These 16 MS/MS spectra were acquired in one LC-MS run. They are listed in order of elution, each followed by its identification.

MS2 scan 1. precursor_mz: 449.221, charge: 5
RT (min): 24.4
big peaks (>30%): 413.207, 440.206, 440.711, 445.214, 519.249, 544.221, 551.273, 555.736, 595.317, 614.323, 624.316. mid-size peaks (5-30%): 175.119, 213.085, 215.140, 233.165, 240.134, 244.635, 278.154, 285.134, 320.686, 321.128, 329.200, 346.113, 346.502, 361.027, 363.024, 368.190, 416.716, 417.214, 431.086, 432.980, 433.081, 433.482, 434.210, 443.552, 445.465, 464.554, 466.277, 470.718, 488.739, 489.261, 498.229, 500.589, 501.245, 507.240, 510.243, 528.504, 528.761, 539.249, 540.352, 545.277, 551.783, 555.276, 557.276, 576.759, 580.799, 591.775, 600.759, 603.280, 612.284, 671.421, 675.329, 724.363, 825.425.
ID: NQHLVNQQKDPDTEEYRK (90%)
Explained peaks: 519.249 y8^2; 413.207 y6^2; 595.317 y4; 466.277 y3; 346.502 y8^3; 470.718 y7^2; 510.243 y8-18^2; 576.759 y9^2; 724.363 y5

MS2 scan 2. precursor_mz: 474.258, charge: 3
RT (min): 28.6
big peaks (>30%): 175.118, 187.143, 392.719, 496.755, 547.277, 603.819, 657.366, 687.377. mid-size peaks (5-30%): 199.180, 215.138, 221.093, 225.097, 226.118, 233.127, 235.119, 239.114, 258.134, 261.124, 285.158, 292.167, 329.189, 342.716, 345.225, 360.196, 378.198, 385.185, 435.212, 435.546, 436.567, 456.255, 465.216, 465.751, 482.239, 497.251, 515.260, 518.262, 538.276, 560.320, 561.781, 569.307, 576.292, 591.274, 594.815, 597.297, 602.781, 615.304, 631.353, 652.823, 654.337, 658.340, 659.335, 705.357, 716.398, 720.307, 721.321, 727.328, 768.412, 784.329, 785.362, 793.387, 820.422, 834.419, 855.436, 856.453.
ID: LTLTHSHINGATR (99%)
Explained peaks: 175.118 y1; 603.819 y11^2; 547.277 y10^2; 496.755 y9^2; 187.143 a2; 855.436 y8; 654.337 y12^2; 215.138 b2; 518.262 y5; 329.189 y3-18; 631.353 y6; 768.412 y7; 594.815 y11-18^2; 436.567 y12^3; 538.276 y10-18^2

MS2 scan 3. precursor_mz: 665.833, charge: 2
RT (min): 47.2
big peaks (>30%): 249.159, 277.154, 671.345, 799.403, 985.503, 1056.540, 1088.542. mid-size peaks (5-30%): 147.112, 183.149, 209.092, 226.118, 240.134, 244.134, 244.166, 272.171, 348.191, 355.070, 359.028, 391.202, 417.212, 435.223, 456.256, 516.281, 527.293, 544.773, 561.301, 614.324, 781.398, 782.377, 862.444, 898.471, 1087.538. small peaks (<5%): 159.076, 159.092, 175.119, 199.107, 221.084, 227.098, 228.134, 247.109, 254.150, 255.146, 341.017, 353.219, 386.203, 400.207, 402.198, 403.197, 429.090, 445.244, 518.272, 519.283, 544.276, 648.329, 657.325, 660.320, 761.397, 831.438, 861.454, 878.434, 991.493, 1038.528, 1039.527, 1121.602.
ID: DKPETLEGQWK (90%)
Explained peaks: 226.118 b2-18; 1087.538 y9; 244.134 b2; 147.112 y1; 861.454 y7; 544.276 y9^2; 657.325 p-17^2; 159.092 imm W; 518.272 y4

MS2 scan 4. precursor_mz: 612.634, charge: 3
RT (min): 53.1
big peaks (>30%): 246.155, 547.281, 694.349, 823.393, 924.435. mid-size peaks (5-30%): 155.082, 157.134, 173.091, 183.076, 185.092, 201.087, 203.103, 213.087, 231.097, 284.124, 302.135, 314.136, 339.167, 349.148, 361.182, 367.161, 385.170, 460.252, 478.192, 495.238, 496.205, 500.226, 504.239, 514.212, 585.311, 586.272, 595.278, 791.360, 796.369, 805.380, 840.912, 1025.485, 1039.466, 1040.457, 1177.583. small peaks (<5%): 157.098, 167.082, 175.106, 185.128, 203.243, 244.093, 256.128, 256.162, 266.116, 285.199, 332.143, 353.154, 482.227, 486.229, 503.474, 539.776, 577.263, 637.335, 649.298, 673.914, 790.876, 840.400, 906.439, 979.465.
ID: GVVDC(cam)KPGEASVFQQSK (90%)
Explained peaks: 924.435 b9-18; 173.091 y3-17^2; 1177.583 y11; 796.369 b8-17; 840.400 y15^2; 637.335 y5; 790.876 y14^2; 157.098 b2; 256.162 b3
Probable second peptide in the scan: EATTEFSVDAR, 2+, precursor 613.29. Ions: 201.087 b2; 246.155 y2; 302.135 b3; 361.182 y3; 460.252 y4; 547.281 y5; 694.349 y6; 823.393 y7; 1025.485 y9

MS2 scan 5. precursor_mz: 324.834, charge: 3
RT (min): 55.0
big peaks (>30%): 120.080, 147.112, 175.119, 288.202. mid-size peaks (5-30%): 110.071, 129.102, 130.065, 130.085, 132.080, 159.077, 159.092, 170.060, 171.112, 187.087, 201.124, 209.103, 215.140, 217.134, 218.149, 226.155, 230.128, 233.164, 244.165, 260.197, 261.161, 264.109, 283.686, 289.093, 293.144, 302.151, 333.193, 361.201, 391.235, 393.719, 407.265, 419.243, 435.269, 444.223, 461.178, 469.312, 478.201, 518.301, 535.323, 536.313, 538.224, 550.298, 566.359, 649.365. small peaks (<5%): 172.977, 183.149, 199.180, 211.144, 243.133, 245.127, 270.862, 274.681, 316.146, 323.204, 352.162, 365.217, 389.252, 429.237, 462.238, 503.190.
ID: DAHVDFLR (99%)
Explained peaks: 120.080 imm F; 288.202 y2; 175.119 y1; 435.269 y3; 110.071 imm H; 649.365 y5; 550.298 y4; 393.719 y6^2; 538.224 b5; 159.077 a2; 352.162 internal HVD; 429.237 y7^2

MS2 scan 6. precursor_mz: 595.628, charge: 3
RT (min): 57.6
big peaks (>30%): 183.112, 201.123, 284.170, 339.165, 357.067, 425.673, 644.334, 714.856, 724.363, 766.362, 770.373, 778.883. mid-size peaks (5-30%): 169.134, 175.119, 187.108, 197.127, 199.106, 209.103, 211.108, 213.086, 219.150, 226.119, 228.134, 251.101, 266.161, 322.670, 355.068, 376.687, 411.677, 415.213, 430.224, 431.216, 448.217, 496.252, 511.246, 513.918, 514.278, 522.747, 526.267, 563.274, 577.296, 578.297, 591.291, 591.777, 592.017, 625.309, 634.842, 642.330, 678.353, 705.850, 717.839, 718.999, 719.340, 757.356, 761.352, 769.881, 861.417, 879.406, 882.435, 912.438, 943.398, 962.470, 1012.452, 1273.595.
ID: EVQC(cam)LRDELQVMHK (99%)
Explained peaks: 778.883 y12^2; 201.123 a2; 714.856 y11^2; 770.373 y12-17^2; 284.170 y2; 339.165 b3-18; 578.297 y9^2; 705.850 y11-18^2; 642.330 y5; 514.278 y4; 634.842 y10^2; 625.309 y5-17; 211.108 b2-18; 1012.452 b8-18; 415.213 y3; 430.224 internal C(cam)LR; 769.881 y12-18^2; 563.274 b9-18^2; 266.161 y2-18

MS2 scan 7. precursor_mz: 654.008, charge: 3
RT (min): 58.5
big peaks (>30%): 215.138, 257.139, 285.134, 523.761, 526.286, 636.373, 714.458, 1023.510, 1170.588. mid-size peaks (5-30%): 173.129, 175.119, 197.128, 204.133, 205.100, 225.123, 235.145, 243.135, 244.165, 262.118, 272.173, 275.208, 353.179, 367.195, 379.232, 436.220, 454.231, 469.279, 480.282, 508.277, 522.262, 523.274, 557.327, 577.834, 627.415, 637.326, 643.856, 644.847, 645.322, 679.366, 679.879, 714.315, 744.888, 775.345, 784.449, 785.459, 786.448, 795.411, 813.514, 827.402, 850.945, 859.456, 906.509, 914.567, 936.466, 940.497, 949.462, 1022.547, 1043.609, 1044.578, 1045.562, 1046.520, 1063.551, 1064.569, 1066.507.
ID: ELQTMADQETVSPAAIKK (99%)
Explained peaks: 714.458 y7; 215.138 a2; 914.567 y9; 679.366 y13^2; 627.415 y6; 795.411 y15^2; 813.514 y8; 744.888 y14^2; 353.179 b3-18; 1043.609 y10; 225.123 b2-18; 454.231 b4-18; 850.945 y16-17^2; 859.456 y16^2; 243.135 b2; 275.208 y2; 643.856 y12^2; 577.834 y11-17^2

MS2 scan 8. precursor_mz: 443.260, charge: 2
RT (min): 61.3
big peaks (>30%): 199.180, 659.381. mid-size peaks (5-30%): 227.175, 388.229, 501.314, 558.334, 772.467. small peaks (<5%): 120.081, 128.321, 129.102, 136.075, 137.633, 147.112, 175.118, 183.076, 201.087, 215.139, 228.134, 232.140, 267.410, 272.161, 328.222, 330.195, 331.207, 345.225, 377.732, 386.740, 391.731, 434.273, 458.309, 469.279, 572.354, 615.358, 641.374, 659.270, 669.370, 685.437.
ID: EALNIIGR (90%)
Explained peaks: 232.140 y2; 345.225 y3; 572.354 y5; 175.118 y1; 458.309 y4; 201.087 b2; 685.437 y6; 183.076 b2-18

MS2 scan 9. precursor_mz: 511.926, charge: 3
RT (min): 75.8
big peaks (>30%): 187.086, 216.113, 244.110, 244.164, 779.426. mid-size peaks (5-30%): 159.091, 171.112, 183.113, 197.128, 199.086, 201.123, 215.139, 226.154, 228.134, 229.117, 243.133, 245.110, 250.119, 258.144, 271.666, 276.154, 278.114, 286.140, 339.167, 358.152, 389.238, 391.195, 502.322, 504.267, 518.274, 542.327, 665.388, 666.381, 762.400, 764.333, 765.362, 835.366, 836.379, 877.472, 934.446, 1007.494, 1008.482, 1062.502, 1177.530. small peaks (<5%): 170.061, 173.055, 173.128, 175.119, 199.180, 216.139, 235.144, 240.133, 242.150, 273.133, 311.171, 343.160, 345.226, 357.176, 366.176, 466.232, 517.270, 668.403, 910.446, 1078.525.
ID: IDGAVAPDHWLDPK (99%)
Explained peaks: 244.164 y2; 764.333 internal PDHWLD; 1007.494 y8; 201.123 a2; 1062.502 b10; 258.144 a3; 159.091 imm W; 229.117 b2; 226.154 y2-18; 228.134 internal GAV; 286.140 b3; 339.167 b4-18; 1078.525 y9; 343.160 internal DGAV; 357.176 b4; 910.446 y7; 242.150 internal AVA

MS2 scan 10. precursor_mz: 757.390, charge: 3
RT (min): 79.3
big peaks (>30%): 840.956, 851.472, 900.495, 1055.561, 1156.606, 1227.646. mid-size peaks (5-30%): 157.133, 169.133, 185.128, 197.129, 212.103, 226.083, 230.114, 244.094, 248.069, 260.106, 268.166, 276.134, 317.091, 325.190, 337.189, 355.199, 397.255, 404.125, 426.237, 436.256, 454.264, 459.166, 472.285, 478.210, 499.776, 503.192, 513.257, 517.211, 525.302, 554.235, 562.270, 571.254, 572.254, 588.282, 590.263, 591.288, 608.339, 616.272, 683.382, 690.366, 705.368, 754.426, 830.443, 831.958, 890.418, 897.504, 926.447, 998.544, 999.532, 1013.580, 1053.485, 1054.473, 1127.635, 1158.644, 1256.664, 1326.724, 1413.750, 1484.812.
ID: AASC(cam)SIPVASVATGFPAGQTHLK (99%)
Explained peaks: 851.472 y8; 840.956 y17^2; 1227.646 y12; 1156.606 y11; 1055.561 y10; 426.237 y8^2; 683.382 y6; 998.544 y9; 268.166 internal PVA; 248.069 internal SC(cam); 926.447 b10-18; 754.426 y7; 169.133 internal PV-28; 572.254 b6-18; 1413.750 y14; 590.263 b6; 831.958 y17-18^2; 897.504 y18^2; 355.199 internal PVAS; 197.129 internal PV; 1326.724 y13; 230.114 b3; 525.302 internal PVASVA; 397.255 y3; 1484.812 y15; 212.103 b3-18; 454.264 internal PVASV; 459.166 b5-18; 499.776 y9^2; 562.270 a6

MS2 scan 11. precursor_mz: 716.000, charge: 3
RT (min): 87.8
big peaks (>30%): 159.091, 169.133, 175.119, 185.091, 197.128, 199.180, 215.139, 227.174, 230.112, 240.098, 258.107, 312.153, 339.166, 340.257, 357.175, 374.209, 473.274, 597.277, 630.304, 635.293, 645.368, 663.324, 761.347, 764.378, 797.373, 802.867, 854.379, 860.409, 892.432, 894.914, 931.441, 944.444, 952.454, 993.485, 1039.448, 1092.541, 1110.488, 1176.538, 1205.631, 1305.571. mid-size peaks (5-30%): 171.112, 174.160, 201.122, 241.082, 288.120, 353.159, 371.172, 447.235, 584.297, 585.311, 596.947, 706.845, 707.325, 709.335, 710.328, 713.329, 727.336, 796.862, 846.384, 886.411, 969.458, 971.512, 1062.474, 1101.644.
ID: EIPVDAPWQAPHAEEWDR (90%)
Explained peaks: 761.347 y12^2; 894.914 y15-18^2; 1039.448 y8; 854.379 y14^2; 215.139 a2; 635.293 y16^3; 312.153 internal PVD; 159.091 imm W; 175.119 y1; 952.454 y16^2; 1110.488 y9; 710.328 p-17^3; 796.862 y13^2; 706.845 b13^2
Probable second peptide in the scan: QEVPSWLENMAFEHHYK, 3+, precursor 715.67. Ions: 258.107 b2; 357.175 b3; 447.235 y3; 713.329 y5; 727.336 b6; 931.441 y7; 1062.474 y8; 1305.571 y10

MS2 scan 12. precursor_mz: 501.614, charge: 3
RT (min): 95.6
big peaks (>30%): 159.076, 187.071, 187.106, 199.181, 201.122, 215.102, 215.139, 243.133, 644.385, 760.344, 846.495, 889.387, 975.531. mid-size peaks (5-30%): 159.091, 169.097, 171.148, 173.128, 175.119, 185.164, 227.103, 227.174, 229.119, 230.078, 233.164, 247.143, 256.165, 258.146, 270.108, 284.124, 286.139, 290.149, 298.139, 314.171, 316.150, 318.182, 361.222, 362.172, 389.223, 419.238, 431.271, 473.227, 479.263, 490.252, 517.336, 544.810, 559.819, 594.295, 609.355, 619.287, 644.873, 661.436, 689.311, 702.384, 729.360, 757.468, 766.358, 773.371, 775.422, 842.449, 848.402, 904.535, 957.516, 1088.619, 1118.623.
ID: VDSLLESLEKIEK (99%)
Explained peaks: 975.531 y8; 215.102 b2; 846.495 y7; 187.106 a2; 702.384 y12^2; 544.810 y9^2; 1088.619 y9; 298.139 internal DSL-18; 644.873 y11^2; 479.263 y8-18^2; 316.150 internal DSL; 957.516 y8-18; 258.146 y2-18; 284.124 b3-18; 517.336 y4

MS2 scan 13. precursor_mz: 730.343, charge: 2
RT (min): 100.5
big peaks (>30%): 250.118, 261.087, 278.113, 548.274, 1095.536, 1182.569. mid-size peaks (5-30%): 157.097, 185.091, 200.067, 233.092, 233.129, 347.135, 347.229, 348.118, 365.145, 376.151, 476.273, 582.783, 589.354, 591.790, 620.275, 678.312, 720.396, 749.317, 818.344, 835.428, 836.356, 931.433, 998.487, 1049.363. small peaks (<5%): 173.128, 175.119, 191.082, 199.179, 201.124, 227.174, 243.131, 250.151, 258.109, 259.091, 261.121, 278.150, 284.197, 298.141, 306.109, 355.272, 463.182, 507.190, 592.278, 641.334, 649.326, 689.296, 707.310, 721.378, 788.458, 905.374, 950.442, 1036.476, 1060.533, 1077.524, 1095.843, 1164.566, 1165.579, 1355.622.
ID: NYSPYDMLESIK (99%)
Explained peaks: 1095.536 y9; 250.118 a2; 278.113 b2; 1182.569 y10; 548.274 y9^2; 261.087 b2-17; 365.145 b3; 835.428 y7; 998.487 y8; 720.396 y6; 476.273 y4; 376.151 internal PYD; 591.790 y10^2; 749.317 internal PYDMLE; 348.118 b3-17; 347.135 b3-18; 589.354 y5; 620.275 internal PYDML; 157.097 internal SP-28; 582.783 y10-18^2; 347.229 y3; 233.129 internal PY-28; 185.091 internal SP; 261.121 internal PY; 1077.524 y9-18; 1165.579 y10-18+i; 463.182 internal SPYD; 173.128 internal SI-28; 201.124 internal SI; 1164.566 y10-18; 507.190 internal PYDM

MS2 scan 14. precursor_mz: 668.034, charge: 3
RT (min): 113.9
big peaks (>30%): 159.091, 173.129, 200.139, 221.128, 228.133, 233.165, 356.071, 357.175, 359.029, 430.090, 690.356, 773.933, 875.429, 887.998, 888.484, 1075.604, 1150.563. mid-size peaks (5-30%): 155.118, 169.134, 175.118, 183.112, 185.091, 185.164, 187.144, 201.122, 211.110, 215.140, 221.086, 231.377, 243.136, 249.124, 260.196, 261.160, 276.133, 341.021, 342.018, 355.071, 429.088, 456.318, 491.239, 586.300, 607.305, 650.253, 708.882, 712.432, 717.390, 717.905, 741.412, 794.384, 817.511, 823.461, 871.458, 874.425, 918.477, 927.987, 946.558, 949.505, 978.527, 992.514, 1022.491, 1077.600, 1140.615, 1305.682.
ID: NLEVIQDLVEHGANPLLK (99%)
Explained peaks: 200.139 a2; 228.133 b2; 887.998 y16^2; 773.933 y14^2; 357.175 b3; 823.461 y15^2; 708.882 y13-17^2; 1077.600 y10; 717.390 y13^2; 187.144 y3^2; 978.527 y9; 712.432 y7; 211.110 b2-17; 260.196 y2

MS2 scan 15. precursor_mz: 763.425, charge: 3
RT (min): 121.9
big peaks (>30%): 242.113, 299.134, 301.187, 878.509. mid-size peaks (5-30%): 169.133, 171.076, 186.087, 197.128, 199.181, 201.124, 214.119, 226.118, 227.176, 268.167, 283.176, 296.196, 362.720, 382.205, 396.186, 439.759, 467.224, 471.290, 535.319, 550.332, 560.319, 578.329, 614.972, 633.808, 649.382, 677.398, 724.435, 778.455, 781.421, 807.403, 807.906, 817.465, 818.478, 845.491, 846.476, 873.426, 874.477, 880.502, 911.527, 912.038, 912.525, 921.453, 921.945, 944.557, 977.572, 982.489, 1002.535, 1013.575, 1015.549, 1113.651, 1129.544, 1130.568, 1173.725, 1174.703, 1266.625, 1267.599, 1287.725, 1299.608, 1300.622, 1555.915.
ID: (ac)-AGAGPAPGLPVAGGPVVPGPGVGLPGK (90%)
Explained peaks: 878.509 y10; 299.134 b4; 242.113 b3; 301.187 y3; 171.076 b2; 396.186 b5; 439.759 y10^2; 197.128 internal PV; 169.133 internal PV-28; 467.224 b6; 724.435 y8; 268.167 internal PGL; 226.118 internal AGP; 214.119 a3; 283.176 y3-18; 362.720 y8^2; 535.319 internal PGLPVA; 471.290 y5; 186.087 internal GAG; 911.527 y21^2; 296.196 internal PVV; 977.572 y11; 1287.725 y15; 382.205 internal PVAGG

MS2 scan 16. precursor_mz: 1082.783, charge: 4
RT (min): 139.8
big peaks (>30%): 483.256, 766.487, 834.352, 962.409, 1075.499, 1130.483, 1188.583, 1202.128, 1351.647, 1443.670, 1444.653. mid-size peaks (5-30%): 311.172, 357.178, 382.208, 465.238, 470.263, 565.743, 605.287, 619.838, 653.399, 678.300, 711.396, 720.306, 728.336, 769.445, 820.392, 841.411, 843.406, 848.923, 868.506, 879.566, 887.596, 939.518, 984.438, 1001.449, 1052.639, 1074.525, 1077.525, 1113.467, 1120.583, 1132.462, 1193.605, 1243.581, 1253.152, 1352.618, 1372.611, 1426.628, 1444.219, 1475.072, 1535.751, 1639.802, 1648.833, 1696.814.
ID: LLDQC(cam)ENQELEAPGGVATPPVYGQLLALYLLQNDMNNAR (90%)
Explained peaks: 1202.128 y21^2; 962.409 y8; 1443.670 b12; 1075.499 y9; 834.352 y7; 483.256 internal PGGVAT; 1130.483 b9; 1351.647 y11; 1188.583 y10; 382.208 internal PGGVA; 1372.611 b11; 1535.751 y13; 605.287 y5; 1001.449 b8; 311.172 internal PGGV; 720.306 y6; 1426.628 b12-17; 1113.467 b9-17; 1193.605 y21-17^2; 1243.581 b10; 1648.833 y14; 357.178 internal LDQ; 470.263 b4

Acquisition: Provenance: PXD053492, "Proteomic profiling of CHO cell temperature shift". The sample was sourced from Cricetulus griseus. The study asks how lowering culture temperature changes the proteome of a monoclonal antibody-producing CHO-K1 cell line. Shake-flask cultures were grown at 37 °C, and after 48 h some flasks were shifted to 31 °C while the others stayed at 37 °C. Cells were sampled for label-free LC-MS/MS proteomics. Experimental condition: strain: CHO-K1 (monoclonal antibody producing); material: cells; medium: SFM-II; treatment: temperature shift to 31 °C. The proteins underwent trypsin digestion. MS instrument: Orbitrap Eclipse | fragmentation: HCD.